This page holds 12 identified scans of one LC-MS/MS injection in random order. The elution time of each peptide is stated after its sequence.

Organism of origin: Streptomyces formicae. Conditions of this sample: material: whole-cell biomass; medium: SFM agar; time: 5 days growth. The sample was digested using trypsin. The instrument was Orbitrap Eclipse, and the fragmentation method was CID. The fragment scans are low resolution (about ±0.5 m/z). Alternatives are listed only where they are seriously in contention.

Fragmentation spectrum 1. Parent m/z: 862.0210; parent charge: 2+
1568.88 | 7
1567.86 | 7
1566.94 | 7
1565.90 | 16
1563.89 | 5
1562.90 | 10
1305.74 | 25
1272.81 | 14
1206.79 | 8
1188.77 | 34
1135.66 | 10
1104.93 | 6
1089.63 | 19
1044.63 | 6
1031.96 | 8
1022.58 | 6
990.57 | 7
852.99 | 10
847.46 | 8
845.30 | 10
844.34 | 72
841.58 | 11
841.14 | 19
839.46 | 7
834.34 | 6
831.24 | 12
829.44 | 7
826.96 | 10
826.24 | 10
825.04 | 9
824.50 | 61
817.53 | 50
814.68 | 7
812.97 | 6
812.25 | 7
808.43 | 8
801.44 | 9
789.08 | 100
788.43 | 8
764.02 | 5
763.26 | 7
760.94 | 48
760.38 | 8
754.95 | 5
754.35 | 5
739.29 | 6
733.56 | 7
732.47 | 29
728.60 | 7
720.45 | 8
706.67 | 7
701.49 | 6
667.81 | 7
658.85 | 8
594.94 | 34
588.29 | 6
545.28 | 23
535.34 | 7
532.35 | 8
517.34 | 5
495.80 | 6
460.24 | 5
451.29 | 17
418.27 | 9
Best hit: (+304.21)-IVALLTELDYLR
Match confidence: confident
Peak assignments: 451.29 -> y(3), 808.43 -> y(6), 1022.58 -> y(8), 1135.66 -> y(9), 1206.79 -> y(10), 1305.74 -> y(11), 418.27 -> b(1), 517.34 -> b(2), 588.29 -> b(3), 701.49 -> b(4), 814.68 -> b(5), 1044.63 -> b(7), 1272.81 -> b(9), 594.94 -> y(10)-H2O 2+, 852.99 -> precursor-H2O 2+
Retention time: 113.8 min

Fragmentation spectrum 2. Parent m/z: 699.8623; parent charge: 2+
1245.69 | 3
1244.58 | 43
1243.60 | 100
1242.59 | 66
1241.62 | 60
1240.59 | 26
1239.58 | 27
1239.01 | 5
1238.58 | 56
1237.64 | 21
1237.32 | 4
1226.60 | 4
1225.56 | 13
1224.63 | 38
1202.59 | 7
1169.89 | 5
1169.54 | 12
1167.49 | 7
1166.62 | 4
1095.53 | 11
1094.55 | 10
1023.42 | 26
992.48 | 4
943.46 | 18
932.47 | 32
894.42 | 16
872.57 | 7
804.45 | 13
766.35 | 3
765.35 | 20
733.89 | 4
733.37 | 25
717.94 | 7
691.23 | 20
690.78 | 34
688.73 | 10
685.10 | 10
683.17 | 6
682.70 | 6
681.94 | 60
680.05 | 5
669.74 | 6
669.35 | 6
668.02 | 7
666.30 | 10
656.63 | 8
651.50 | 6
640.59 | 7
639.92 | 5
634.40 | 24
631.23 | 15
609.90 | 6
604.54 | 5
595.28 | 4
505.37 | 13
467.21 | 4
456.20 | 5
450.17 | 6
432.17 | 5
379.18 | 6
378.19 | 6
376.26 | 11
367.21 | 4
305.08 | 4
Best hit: (+304.21)-AEEVAQYER
Match confidence: confident
Peak assignments: 467.21 -> y(3), 595.28 -> y(4), 666.30 -> y(5), 765.35 -> y(6), 894.42 -> y(7), 1023.42 -> y(8), 376.26 -> b(1), 505.37 -> b(2), 634.40 -> b(3), 733.37 -> b(4), 804.45 -> b(5), 932.47 -> b(6), 1095.53 -> b(7), 1224.63 -> b(8), 450.17 -> y(3)-NH3, 690.78 -> precursor-H2O 2+, 766.35 -> y(6) iso1, 1225.56 -> b(8) iso1
Retention time: 49.5 min

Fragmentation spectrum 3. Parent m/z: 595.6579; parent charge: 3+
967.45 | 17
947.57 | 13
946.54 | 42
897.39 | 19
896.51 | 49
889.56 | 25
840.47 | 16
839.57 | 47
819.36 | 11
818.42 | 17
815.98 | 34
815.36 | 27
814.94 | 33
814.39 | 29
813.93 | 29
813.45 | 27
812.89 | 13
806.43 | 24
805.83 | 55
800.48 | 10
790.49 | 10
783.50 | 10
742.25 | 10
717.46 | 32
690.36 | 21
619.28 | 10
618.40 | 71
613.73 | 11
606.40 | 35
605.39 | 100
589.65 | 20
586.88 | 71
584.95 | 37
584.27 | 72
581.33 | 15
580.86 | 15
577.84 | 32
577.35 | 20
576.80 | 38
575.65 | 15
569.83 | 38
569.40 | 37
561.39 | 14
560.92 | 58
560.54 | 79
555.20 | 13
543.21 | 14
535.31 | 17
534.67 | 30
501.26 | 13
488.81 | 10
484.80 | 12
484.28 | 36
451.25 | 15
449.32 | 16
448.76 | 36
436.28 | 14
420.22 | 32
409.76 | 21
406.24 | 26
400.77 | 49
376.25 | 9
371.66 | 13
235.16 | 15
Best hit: (+304.21)-TPDVTAGPHPYAVR
Match confidence: confident
Peak assignments: 605.39 -> y(5), 839.57 -> y(7), 420.22 -> y(7) 2+, 896.51 -> y(8), 448.76 -> y(8) 2+, 484.28 -> y(9) 2+, 584.27 -> y(11) 2+, 690.36 -> y(13) 2+, 406.24 -> b(1), 618.40 -> b(3), 717.46 -> b(4), 818.42 -> b(5), 889.56 -> b(6), 946.54 -> b(7), 805.83 -> b(13) 2+, 800.48 -> b(5)-H2O, 790.49 -> a(5), 589.65 -> precursor-H2O 3+, 606.40 -> y(5) iso1, 619.28 -> b(3) iso1, 819.36 -> b(5) iso1, 840.47 -> y(7) iso1, 897.39 -> y(8) iso1, 947.57 -> b(7) iso1
Retention time: 52.2 min

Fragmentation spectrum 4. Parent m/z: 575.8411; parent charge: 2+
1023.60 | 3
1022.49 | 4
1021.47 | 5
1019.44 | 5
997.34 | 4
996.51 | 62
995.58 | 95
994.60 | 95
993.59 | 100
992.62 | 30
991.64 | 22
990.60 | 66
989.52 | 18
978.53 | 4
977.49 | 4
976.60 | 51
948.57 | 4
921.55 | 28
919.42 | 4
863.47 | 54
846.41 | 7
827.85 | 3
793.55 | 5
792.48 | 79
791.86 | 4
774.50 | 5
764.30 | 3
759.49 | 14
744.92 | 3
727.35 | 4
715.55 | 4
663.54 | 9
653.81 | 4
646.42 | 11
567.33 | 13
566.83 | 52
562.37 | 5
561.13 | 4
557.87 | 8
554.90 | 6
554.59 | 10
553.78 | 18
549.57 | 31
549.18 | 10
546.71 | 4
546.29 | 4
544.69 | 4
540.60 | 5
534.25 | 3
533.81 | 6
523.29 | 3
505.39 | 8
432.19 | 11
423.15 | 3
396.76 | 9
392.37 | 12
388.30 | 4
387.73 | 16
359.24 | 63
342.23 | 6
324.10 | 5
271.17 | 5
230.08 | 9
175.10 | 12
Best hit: (+304.21)-SLGTEALR
Match confidence: confident
Peak assignments: 175.10 -> y(1), 359.24 -> y(3), 646.42 -> y(6), 759.49 -> y(7), 392.37 -> b(1), 505.39 -> b(2), 562.37 -> b(3), 663.54 -> b(4), 792.48 -> b(5), 863.47 -> b(6), 976.60 -> b(7), 271.17 -> y(2)-NH3, 342.23 -> y(3)-NH3, 774.50 -> b(5)-H2O, 948.57 -> a(7), 566.83 -> precursor-H2O 2+, 793.55 -> b(5) iso1, 977.49 -> b(7) iso1
Retention time: 54.6 min

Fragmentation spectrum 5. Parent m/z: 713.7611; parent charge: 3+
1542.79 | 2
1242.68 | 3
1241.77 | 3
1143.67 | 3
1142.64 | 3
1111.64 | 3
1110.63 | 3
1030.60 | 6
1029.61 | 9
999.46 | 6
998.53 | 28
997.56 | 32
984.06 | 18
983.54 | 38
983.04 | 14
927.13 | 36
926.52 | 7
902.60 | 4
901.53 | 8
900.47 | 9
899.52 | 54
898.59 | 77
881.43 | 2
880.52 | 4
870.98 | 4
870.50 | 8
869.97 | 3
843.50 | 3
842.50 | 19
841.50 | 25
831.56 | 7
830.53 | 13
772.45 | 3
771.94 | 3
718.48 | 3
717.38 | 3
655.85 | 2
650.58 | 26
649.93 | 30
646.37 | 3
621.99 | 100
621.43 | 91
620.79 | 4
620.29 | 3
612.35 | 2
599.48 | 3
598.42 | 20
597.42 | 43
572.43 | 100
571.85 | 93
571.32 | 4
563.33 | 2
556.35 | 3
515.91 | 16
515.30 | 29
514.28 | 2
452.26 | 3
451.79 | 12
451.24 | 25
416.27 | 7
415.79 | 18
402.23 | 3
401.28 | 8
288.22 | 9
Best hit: (+304.21)-ILDAIAQLVGEDPVLLR
Match confidence: confident
Peak assignments: 288.22 -> y(2), 401.28 -> y(3), 597.42 -> y(5), 841.50 -> y(7), 898.59 -> y(8), 997.56 -> y(9), 1110.63 -> y(10), 655.85 -> y(12) 2+, 717.38 -> b(4), 830.53 -> b(5), 415.79 -> b(5) 2+, 451.24 -> b(6) 2+, 1029.61 -> b(7), 515.30 -> b(7) 2+, 1142.64 -> b(8), 571.85 -> b(8) 2+, 1241.77 -> b(9), 621.43 -> b(9) 2+, 649.93 -> b(10) 2+, 1542.79 -> b(12), 771.94 -> b(12) 2+, 869.97 -> b(14) 2+, 926.52 -> b(15) 2+, 983.54 -> b(16) 2+, 880.52 -> y(8)-H2O, 402.23 -> y(3) iso1, 598.42 -> y(5) iso1, 831.56 -> b(5) iso1, 899.52 -> y(8) iso1, 1030.60 -> b(7) iso1, 1242.68 -> b(9) iso1
Retention time: 115.8 min

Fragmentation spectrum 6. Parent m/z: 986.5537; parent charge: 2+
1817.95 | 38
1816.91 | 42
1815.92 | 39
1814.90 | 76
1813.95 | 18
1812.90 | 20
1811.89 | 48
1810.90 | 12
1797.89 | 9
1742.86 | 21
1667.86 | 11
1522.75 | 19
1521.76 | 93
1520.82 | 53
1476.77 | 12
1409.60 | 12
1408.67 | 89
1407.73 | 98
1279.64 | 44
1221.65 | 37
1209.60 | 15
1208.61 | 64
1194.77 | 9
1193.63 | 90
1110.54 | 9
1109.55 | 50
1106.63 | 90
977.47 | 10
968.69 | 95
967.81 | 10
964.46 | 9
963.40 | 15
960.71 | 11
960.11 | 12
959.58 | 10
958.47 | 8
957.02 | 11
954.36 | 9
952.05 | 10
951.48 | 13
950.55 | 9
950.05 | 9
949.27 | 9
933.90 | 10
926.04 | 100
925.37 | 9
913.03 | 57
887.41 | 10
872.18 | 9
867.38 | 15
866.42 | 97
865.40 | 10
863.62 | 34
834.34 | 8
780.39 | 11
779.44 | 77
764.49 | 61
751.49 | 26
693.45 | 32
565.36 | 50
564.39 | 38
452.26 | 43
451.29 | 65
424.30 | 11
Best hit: (+304.21)-FIWDNEVAEIK(+304.21)
Match confidence: confident
Peak assignments: 451.29 -> y(1), 564.39 -> y(2), 693.45 -> y(3), 764.49 -> y(4), 863.62 -> y(5), 1106.63 -> y(7), 1221.65 -> y(8), 1407.73 -> y(9), 1520.82 -> y(10), 565.36 -> b(2), 751.49 -> b(3), 866.42 -> b(4), 1109.55 -> b(6), 1208.61 -> b(7), 1279.64 -> b(8), 1521.76 -> b(10), 963.40 -> b(5)-NH3, 424.30 -> a(1), 977.47 -> precursor-H2O 2+, 867.38 -> b(4) iso1, 964.46 -> b(5)-NH3 iso1, 1110.54 -> b(6) iso1, 1209.60 -> b(7) iso1, 1522.75 -> b(10) iso1
Retention time: 92.7 min

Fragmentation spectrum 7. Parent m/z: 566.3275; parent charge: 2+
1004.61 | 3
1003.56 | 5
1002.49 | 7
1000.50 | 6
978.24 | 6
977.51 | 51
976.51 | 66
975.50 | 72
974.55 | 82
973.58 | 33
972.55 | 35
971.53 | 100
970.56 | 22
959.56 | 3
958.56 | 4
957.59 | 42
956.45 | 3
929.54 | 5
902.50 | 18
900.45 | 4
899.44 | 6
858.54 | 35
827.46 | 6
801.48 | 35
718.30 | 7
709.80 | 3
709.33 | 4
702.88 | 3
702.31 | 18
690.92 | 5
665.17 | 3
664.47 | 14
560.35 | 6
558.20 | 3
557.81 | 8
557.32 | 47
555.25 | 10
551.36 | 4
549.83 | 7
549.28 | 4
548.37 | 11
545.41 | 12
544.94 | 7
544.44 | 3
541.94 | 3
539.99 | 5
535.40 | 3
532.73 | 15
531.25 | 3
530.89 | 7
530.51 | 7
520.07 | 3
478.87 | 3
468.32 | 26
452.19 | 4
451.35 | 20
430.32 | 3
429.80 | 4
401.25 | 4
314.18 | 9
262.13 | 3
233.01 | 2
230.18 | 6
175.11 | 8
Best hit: (+304.21)-YSFVGVR
Match confidence: confident
Peak assignments: 175.11 -> y(1), 430.32 -> y(4), 664.47 -> y(6), 468.32 -> b(1), 555.25 -> b(2), 702.31 -> b(3), 801.48 -> b(4), 858.54 -> b(5), 957.59 -> b(6), 314.18 -> y(3)-NH3, 560.35 -> y(5)-NH3, 929.54 -> a(6), 557.32 -> precursor-H2O 2+, 958.56 -> b(6) iso1
Retention time: 65.9 min

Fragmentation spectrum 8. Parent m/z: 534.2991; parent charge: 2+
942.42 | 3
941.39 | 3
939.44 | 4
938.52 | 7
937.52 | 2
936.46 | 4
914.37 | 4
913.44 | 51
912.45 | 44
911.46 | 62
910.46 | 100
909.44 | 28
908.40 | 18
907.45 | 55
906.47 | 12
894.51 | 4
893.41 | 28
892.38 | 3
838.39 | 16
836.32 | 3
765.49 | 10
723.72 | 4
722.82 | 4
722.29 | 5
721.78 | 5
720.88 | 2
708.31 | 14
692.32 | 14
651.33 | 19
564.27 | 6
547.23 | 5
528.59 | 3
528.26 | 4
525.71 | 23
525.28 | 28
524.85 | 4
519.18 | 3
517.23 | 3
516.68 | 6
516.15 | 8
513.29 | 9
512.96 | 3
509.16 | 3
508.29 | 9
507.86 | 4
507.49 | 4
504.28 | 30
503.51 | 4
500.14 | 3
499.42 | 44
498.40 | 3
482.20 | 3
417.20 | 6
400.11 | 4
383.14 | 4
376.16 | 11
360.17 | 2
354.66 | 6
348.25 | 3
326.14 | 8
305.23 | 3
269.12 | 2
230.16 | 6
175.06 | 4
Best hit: (+304.21)-AQFGGQR
Match confidence: confident
Peak assignments: 175.06 -> y(1), 360.17 -> y(3), 417.20 -> y(4), 564.27 -> y(5), 692.32 -> y(6), 376.16 -> b(1), 504.28 -> b(2), 651.33 -> b(3), 708.31 -> b(4), 765.49 -> b(5), 893.41 -> b(6), 400.11 -> y(4)-NH3, 547.23 -> y(5)-NH3, 348.25 -> a(1), 525.28 -> precursor-H2O 2+, 894.51 -> b(6) iso1
Retention time: 39.3 min

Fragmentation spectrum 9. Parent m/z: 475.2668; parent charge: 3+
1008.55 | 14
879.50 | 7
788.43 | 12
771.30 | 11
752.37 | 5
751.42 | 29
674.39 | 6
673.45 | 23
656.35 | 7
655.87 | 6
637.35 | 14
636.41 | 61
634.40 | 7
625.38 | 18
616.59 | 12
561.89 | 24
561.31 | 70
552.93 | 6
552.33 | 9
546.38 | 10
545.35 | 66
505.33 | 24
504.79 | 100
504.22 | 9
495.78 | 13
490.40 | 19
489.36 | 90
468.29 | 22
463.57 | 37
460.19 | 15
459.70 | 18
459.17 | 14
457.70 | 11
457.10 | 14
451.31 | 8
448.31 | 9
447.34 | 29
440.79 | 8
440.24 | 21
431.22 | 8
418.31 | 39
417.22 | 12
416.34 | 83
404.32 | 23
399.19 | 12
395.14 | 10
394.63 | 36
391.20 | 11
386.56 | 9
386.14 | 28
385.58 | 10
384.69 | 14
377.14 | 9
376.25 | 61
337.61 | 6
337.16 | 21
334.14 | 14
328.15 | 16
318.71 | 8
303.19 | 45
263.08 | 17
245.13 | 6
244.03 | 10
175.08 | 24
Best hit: (+304.21)-IAFDQEIQR
Match confidence: confident
Peak assignments: 175.08 -> y(1), 303.19 -> y(2), 416.34 -> y(3), 545.35 -> y(4), 673.45 -> y(5), 337.16 -> y(5) 2+, 788.43 -> y(6), 394.63 -> y(6) 2+, 468.29 -> y(7) 2+, 504.22 -> y(8) 2+, 418.31 -> b(1), 489.36 -> b(2), 636.41 -> b(3), 318.71 -> b(3) 2+, 751.42 -> b(4), 376.25 -> b(4) 2+, 879.50 -> b(5), 440.24 -> b(5) 2+, 1008.55 -> b(6), 504.79 -> b(6) 2+, 561.31 -> b(7) 2+, 625.38 -> b(8) 2+, 656.35 -> y(5)-NH3, 431.22 -> b(5)-H2O 2+, 552.33 -> b(7)-H2O 2+, 616.59 -> b(8)-H2O 2+, 417.22 -> y(3) iso1, 490.40 -> b(2) iso1, 546.38 -> y(4) iso1, 637.35 -> b(3) iso1, 674.39 -> y(5) iso1, 752.37 -> b(4) iso1
Retention time: 66.7 min

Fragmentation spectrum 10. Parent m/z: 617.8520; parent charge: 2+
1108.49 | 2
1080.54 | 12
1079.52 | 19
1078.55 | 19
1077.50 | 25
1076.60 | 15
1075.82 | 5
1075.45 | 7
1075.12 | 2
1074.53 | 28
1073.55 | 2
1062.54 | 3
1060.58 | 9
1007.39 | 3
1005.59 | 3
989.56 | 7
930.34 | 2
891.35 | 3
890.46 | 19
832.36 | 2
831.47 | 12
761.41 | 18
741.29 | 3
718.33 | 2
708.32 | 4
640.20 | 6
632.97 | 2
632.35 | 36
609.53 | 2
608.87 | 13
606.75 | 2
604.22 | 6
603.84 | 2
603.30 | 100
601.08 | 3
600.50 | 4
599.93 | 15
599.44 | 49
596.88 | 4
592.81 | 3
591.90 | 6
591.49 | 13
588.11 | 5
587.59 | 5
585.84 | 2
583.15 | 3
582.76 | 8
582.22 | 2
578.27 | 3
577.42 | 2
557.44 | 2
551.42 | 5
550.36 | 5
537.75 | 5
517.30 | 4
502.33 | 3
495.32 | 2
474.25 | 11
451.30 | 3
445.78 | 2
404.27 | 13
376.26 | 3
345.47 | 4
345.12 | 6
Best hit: (+304.21)-VIDEEVAR
Match confidence: confident
Peak assignments: 345.12 -> y(3), 474.25 -> y(4), 603.30 -> y(5), 718.33 -> y(6), 831.47 -> y(7), 404.27 -> b(1), 517.30 -> b(2), 632.35 -> b(3), 761.41 -> b(4), 890.46 -> b(5), 989.56 -> b(6), 1060.58 -> b(7), 376.26 -> a(1), 608.87 -> precursor-H2O 2+, 832.36 -> y(7) iso1, 891.35 -> b(5) iso1
Retention time: 52.8 min

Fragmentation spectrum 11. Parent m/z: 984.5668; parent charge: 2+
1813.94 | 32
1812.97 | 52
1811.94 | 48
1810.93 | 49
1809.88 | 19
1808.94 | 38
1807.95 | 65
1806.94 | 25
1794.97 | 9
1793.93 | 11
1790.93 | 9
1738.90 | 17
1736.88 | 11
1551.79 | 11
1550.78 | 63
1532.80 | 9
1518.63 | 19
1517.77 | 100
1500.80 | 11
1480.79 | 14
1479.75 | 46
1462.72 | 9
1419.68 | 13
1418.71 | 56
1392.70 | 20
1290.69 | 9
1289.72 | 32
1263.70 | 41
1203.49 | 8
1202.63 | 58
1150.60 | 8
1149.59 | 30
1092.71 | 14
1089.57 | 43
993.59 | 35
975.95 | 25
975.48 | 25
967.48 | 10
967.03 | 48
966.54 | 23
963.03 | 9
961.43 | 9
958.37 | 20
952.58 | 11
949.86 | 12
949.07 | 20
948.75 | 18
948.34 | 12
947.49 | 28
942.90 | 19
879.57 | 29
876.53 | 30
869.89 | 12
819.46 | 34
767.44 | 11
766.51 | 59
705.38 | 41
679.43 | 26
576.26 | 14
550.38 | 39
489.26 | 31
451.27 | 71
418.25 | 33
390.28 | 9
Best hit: (+304.21)-LASENGVNLSEVK(+304.21)
Match confidence: confident
Peak assignments: 451.27 -> y(1), 550.38 -> y(2), 679.43 -> y(3), 766.51 -> y(4), 879.57 -> y(5), 993.59 -> y(6), 1092.71 -> y(7), 1149.59 -> y(8), 1263.70 -> y(9), 1392.70 -> y(10), 1479.75 -> y(11), 1550.78 -> y(12), 418.25 -> b(1), 489.26 -> b(2), 576.26 -> b(3), 705.38 -> b(4), 819.46 -> b(5), 876.53 -> b(6), 1089.57 -> b(8), 1202.63 -> b(9), 1289.72 -> b(10), 1418.71 -> b(11), 1517.77 -> b(12), 1462.72 -> y(11)-NH3, 1532.80 -> y(12)-H2O, 1500.80 -> b(12)-NH3, 390.28 -> a(1), 947.49 -> a(7), 767.44 -> y(4) iso1, 1150.60 -> y(8) iso1, 1203.49 -> b(9) iso1, 1290.69 -> b(10) iso1, 1419.68 -> b(11) iso1, 1480.79 -> y(11) iso1, 1518.63 -> b(12) iso1, 1551.79 -> y(12) iso1
Retention time: 69.5 min

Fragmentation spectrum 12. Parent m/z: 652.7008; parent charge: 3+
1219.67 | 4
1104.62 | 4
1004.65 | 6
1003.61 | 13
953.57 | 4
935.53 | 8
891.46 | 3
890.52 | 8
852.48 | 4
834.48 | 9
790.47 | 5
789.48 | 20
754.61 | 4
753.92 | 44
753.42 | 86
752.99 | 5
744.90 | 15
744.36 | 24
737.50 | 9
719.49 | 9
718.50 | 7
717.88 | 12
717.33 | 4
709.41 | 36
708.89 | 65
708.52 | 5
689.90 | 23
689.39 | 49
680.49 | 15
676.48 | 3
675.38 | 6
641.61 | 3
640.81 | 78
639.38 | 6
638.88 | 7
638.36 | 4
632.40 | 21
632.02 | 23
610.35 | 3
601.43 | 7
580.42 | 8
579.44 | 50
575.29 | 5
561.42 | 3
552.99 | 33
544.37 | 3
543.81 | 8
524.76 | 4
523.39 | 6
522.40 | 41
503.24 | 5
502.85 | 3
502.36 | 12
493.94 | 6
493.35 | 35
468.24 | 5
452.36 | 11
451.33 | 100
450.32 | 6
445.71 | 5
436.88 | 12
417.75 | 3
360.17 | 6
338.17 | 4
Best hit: (+304.21)-NADAITLTDGTGAK(+304.21)
Match confidence: confident
Peak assignments: 451.33 -> y(1), 522.40 -> y(2), 579.44 -> y(3), 680.49 -> y(4), 737.50 -> y(5), 852.48 -> y(6), 953.57 -> y(7), 640.81 -> y(10) 2+, 789.48 -> b(5), 890.52 -> b(6), 1003.61 -> b(7), 502.36 -> b(7) 2+, 1104.62 -> b(8), 552.99 -> b(8) 2+, 1219.67 -> b(9), 610.35 -> b(9) 2+, 638.88 -> b(10) 2+, 689.39 -> b(11) 2+, 717.88 -> b(12) 2+, 753.42 -> b(13) 2+, 561.42 -> y(3)-H2O, 719.49 -> y(5)-H2O, 834.48 -> y(6)-H2O, 935.53 -> y(7)-H2O, 632.02 -> y(10)-H2O 2+, 493.35 -> b(7)-H2O 2+, 543.81 -> b(8)-H2O 2+, 601.43 -> b(9)-H2O 2+, 708.89 -> b(12)-H2O 2+, 744.36 -> b(13)-H2O 2+, 452.36 -> y(1) iso1, 523.39 -> y(2) iso1, 580.42 -> y(3) iso1, 790.47 -> b(5) iso1, 891.46 -> b(6) iso1, 1004.65 -> b(7) iso1
Retention time: 63.6 min